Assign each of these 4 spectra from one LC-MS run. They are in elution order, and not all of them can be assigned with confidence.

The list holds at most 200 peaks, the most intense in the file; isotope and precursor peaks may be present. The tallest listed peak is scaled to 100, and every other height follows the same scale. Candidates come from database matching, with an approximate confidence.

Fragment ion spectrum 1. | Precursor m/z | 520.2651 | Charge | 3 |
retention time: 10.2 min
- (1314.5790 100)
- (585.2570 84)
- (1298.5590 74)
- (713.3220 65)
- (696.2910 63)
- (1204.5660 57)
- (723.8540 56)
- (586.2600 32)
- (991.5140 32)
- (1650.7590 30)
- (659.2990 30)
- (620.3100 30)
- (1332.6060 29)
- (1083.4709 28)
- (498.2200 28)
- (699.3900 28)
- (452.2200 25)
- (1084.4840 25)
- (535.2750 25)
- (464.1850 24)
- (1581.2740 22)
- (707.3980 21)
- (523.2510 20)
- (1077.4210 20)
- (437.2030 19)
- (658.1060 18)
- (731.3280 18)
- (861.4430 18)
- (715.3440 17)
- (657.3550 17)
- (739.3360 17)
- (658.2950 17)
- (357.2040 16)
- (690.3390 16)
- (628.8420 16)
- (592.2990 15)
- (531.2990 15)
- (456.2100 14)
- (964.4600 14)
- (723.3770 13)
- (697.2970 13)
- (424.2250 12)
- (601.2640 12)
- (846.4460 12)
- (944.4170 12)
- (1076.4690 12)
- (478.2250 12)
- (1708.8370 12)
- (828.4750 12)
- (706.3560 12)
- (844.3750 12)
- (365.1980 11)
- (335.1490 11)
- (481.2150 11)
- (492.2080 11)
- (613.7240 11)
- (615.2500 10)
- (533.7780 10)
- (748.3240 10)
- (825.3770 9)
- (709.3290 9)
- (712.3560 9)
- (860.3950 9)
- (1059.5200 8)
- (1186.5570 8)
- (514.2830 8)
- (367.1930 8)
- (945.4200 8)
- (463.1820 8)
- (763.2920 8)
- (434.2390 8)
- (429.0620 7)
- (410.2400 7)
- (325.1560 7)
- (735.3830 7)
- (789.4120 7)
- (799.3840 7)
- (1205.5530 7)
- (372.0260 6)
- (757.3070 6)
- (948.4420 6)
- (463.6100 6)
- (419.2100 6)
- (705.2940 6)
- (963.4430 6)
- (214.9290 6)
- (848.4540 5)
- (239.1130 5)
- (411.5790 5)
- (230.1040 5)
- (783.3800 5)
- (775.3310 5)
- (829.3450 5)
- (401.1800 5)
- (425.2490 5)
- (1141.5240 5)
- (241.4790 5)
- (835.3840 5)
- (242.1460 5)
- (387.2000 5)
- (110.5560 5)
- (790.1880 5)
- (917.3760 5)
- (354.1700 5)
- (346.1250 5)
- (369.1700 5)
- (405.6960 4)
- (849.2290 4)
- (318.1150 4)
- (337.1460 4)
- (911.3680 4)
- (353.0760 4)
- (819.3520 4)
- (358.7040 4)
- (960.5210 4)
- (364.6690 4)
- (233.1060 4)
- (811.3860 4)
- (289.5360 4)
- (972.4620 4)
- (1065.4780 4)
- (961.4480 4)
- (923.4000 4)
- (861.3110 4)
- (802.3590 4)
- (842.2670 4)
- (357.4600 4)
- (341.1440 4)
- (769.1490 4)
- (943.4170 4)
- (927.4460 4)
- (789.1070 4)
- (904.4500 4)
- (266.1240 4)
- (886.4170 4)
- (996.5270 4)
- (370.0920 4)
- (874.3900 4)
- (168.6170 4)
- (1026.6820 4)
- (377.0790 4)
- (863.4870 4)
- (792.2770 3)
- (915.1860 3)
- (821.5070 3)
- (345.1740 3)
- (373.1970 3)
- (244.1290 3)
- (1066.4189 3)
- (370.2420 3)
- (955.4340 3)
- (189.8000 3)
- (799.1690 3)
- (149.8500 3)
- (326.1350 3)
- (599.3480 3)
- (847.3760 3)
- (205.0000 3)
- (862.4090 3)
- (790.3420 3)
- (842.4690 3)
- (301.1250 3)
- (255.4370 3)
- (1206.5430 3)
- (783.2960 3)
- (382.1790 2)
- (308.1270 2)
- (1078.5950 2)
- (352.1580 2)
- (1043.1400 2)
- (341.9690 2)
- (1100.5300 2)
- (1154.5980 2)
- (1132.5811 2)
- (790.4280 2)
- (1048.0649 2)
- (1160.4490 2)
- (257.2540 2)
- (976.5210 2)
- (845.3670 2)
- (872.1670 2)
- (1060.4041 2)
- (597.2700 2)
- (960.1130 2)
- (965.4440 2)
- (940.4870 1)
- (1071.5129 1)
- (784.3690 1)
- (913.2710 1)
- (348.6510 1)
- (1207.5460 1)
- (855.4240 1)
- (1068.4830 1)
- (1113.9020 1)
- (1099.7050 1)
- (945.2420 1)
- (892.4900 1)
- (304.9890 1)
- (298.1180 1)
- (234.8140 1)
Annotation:
498.2200	y5+
585.2570	y6+
713.3220	y7+
860.3950	y8+
961.4480	y9+
481.2150	y9++
1076.4690	y10+
1204.5660	y11+
1332.6060	y12+
699.3900	b6+
352.1580	y3-H2O+
696.2910	y7-NH3+
348.6510	y7-NH3++
943.4170	y9-H2O+
944.4170	y9-NH3+
1186.5570	y11-H2O+
1314.5790	y12-H2O+
658.2950	y12-NH3++
828.4750	b7-H2O+
266.1240	internal GAH
345.1740	internal KDT
370.2420	internal LQK
492.2080	internal DTFQ
586.2600	y6+ 13C
697.2970	y7-NH3+ 13C
945.4200	y9-NH3+ 13C
Likeliest peptide: LLQKDTFQSGAHVD
Match confidence: secure, 99%
Other possibilities: none in contention
Chemical formula: C68H107N19O23
Calculated mass: 1557.7787 Da
Cleavages seen: 8 of 13
Protein: Sepiapterin reductase (Spr, Q64105)
Location: 245-258

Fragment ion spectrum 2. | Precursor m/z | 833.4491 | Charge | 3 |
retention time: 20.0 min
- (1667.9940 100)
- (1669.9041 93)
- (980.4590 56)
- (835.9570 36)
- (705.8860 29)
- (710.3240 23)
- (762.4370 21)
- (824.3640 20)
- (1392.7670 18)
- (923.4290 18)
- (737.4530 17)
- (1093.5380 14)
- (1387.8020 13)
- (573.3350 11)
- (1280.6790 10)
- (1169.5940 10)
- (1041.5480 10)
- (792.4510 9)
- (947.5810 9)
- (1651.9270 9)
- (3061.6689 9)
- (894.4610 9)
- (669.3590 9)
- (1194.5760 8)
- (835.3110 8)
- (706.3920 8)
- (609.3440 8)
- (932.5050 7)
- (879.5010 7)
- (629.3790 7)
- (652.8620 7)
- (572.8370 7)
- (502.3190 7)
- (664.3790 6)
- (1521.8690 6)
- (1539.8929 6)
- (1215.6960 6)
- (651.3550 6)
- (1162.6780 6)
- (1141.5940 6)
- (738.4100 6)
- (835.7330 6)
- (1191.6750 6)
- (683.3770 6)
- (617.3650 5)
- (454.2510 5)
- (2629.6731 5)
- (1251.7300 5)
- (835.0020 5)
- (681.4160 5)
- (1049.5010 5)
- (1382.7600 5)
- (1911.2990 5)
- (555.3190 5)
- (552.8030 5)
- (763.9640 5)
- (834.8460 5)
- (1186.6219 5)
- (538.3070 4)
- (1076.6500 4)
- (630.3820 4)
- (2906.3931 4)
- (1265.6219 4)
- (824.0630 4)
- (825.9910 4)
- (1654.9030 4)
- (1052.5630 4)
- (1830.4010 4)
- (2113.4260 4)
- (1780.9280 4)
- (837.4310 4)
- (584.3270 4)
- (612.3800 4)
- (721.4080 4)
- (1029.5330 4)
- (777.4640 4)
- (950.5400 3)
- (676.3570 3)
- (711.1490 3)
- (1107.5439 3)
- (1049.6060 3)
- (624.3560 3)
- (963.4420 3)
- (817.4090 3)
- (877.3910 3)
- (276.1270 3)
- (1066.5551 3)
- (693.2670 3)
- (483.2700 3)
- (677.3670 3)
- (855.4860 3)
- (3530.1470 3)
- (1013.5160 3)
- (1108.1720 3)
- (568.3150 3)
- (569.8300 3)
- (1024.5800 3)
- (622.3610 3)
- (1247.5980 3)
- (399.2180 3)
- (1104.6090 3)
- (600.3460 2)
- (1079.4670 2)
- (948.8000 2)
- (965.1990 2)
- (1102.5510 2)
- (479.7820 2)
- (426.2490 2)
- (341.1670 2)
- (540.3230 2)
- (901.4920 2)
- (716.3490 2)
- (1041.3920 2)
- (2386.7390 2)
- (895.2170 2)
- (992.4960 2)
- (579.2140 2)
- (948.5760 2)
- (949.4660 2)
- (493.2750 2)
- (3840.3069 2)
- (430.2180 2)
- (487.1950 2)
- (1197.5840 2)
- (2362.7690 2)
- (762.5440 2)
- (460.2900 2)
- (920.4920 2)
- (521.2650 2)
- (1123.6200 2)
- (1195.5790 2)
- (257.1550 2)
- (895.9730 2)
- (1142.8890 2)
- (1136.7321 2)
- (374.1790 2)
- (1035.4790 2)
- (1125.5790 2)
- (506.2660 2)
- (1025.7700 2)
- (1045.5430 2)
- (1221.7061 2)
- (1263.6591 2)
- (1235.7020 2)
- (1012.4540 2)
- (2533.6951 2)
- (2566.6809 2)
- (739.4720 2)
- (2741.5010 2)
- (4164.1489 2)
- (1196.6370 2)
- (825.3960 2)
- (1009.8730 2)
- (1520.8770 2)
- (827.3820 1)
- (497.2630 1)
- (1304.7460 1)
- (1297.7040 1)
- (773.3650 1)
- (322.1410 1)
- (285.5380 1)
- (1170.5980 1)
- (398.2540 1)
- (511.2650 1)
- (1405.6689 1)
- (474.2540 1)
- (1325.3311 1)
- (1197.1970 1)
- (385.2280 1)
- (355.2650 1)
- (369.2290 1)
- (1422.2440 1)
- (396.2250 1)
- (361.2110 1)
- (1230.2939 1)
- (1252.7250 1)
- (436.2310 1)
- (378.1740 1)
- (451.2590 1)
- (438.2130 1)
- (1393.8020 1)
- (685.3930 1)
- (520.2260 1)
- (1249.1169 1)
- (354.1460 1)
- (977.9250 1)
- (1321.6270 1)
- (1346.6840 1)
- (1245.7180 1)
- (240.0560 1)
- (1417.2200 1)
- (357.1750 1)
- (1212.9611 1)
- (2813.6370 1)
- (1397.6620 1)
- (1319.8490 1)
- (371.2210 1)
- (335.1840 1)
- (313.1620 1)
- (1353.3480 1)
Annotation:
710.3240	y6+
824.3640	y7+
923.4290	y8+
980.4590	y9+
1093.5380	y10+
1194.5760	y11+
1265.6219	y12+
624.3560	b6+
737.4530	b7+
369.2290	b7++
947.5810	b9+
1162.6780	b11+
617.3650	b12++
1304.7460	b13+
1045.5430	b21++
963.4420	y9-NH3+
1247.5980	y12-H2O+
1405.6689	y14-H2O+
572.8370	b11-H2O++
573.3350	b11-NH3++
1215.6960	b12-H2O+
1387.8020	b14-H2O+
948.5760	b9+ 13C
1195.5790	y11+ 13C
Likeliest peptide: IGIPKDIPLQSAATLGVNPCTAYR
Match confidence: probable, 90%
Other possibilities: none in contention
Chemical formula: C111H184N30O33S
Calculated mass: 2497.3363 Da
Cleavages seen: 12 of 23
Protein: Enoyl-[acyl-carrier-protein] reductase, mitochondrial (Mecr, Q9DCS3)
Location: 150-173

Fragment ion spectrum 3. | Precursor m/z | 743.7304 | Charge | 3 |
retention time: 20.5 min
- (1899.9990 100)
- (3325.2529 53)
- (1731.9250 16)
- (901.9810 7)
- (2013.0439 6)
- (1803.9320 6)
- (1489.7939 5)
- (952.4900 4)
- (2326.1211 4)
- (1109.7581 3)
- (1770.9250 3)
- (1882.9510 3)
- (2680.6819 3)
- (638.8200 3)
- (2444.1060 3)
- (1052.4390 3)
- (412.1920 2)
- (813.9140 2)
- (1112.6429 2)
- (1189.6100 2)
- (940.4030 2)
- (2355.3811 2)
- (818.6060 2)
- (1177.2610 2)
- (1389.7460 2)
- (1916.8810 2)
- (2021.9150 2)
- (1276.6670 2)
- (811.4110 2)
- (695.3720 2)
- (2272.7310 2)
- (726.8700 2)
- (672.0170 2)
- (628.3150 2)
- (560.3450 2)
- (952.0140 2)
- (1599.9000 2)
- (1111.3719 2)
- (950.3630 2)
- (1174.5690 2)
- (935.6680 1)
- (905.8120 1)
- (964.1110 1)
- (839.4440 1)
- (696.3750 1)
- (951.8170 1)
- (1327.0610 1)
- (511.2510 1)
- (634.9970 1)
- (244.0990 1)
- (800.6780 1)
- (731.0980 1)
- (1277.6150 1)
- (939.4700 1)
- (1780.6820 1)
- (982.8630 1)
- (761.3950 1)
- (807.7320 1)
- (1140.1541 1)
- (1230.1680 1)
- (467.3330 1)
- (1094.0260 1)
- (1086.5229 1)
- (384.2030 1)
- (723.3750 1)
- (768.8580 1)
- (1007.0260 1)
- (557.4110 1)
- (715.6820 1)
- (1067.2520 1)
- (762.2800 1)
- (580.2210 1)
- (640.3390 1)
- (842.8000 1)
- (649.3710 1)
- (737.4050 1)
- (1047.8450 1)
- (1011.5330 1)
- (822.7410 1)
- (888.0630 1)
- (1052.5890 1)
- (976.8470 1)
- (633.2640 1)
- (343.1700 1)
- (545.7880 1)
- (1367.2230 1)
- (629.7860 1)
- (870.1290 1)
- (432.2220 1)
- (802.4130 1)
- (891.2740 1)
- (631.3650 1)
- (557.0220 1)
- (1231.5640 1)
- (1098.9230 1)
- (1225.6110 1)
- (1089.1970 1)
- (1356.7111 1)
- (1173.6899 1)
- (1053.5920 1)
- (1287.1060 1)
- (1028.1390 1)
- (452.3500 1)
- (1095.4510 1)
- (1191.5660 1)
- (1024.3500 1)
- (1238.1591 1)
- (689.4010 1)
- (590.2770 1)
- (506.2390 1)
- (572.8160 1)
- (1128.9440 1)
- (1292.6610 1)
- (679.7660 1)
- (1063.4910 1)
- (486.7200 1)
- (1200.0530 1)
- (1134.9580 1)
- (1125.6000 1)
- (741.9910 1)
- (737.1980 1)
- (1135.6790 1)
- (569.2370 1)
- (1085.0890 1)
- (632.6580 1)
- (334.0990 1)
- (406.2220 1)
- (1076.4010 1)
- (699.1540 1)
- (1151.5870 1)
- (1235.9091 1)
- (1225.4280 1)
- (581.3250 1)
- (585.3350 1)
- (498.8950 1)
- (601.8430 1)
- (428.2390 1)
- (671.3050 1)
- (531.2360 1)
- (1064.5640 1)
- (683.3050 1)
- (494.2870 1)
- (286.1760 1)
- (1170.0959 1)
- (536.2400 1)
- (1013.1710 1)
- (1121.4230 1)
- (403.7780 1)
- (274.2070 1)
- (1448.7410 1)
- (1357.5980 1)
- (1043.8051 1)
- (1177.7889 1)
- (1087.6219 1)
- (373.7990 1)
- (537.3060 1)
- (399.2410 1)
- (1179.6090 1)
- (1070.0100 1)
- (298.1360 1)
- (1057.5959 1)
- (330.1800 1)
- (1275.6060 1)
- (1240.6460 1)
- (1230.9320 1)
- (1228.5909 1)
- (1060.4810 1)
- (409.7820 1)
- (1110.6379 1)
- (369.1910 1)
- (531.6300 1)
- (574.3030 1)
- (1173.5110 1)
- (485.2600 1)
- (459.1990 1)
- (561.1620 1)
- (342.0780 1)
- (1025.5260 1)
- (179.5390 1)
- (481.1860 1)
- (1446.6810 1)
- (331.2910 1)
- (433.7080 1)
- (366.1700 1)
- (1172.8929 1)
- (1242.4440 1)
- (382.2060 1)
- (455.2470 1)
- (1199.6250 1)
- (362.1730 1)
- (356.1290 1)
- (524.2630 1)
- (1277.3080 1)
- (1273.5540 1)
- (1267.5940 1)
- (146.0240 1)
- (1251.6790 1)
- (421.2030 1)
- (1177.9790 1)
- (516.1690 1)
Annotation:
560.3450	y4+
939.4700	y7+
1052.5890	y8+
1189.6100	y9+
1276.6670	y10+
1389.7460	y11+
695.3720	y11++
1731.9250	y14+
901.9810	y15++
1899.9990	y16+
330.1800	b3+
1882.9510	y16-NH3+
723.3750	b7-H2O+
399.2410	internal WVL
1053.5920	y8+ 13C
Likeliest peptide: CLLPAGWVLSHLESYKKRE
Match confidence: probable, 90%
Other possibilities: none in contention
Chemical formula: C102H161N27O27S
Calculated mass: 2228.1776 Da
Cleavages seen: 9 of 18
Protein: Cytochrome c oxidase subunit 8A, mitochondrial (Cox8a, Q64445)
Location: 51-69

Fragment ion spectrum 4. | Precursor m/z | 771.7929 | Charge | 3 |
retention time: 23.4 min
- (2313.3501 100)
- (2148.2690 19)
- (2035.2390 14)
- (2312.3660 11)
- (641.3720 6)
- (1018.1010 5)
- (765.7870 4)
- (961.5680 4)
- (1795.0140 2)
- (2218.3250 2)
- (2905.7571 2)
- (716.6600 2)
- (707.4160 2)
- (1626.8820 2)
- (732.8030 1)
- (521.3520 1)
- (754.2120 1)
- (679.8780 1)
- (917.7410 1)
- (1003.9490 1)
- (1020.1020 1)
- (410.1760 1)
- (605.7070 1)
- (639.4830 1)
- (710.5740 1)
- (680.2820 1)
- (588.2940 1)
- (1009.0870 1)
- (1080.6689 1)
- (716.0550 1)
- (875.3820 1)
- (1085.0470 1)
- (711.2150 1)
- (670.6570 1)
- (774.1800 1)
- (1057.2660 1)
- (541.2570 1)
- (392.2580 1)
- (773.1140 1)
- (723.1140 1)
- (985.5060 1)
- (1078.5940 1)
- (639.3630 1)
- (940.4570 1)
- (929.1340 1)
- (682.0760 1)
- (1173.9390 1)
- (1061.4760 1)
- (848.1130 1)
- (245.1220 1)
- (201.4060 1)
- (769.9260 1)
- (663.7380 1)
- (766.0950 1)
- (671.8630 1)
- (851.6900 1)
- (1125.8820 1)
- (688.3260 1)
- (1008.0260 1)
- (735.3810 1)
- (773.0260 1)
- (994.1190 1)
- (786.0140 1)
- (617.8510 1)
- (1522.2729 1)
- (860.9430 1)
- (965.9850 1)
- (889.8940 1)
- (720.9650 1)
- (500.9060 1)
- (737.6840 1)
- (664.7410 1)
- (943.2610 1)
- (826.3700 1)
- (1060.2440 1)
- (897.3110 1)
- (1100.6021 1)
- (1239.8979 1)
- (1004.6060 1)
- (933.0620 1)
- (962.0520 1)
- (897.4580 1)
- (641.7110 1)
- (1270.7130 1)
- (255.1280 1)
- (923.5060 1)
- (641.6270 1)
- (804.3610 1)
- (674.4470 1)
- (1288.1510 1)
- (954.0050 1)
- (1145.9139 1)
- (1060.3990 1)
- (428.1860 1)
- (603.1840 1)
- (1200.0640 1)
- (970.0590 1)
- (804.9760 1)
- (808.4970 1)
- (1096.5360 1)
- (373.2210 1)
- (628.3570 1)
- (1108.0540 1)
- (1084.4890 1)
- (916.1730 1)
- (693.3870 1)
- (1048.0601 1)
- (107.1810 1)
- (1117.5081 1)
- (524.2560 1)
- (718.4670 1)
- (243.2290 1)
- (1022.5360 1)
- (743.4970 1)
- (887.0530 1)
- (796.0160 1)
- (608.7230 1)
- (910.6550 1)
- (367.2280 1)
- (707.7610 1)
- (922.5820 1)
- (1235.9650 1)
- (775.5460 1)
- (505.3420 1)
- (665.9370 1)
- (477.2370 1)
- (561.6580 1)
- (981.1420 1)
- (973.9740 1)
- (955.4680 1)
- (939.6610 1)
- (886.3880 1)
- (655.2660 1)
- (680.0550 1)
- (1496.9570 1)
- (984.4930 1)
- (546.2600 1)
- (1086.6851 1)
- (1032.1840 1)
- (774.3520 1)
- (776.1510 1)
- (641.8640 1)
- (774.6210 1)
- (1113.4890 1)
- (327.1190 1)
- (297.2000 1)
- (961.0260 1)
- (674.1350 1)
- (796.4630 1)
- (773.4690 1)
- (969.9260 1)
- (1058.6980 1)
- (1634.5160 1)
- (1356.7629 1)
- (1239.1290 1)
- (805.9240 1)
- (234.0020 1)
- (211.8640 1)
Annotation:
392.2580	y3+
720.9650	y12++
887.0530	y15++
994.1190	y17++
428.1860	b5+
541.2570	b6+
688.3260	b7+
628.3570	b12++
961.5680	b18++
2035.2390	b19+
1018.1010	b19++
2148.2690	b20+
1009.0870	b19-H2O++
765.7870	prec-H2O+++
477.2370	internal DTIF
Likeliest peptide: PGGDTIFGKIIRKEIPAKIIF
Match confidence: uncertain, 60%
Other possibilities: none in contention

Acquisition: The biological source of the sample is Mus musculus. Neuropeptides in the extracellular space of mouse primary somatosensory cortex were sampled in vivo with a membrane-free silicon nanodialysis probe and analysed by LC-MS (DDA-PASEF discovery, PRM-PASEF targeted). Somatosensory cortex tissue extracts were analysed by DDA to build a spectral library and to compare peptides with local mRNA expression. Prep note: protease digestion skipped. Measurements were performed with timsTOF Pro as the instrument.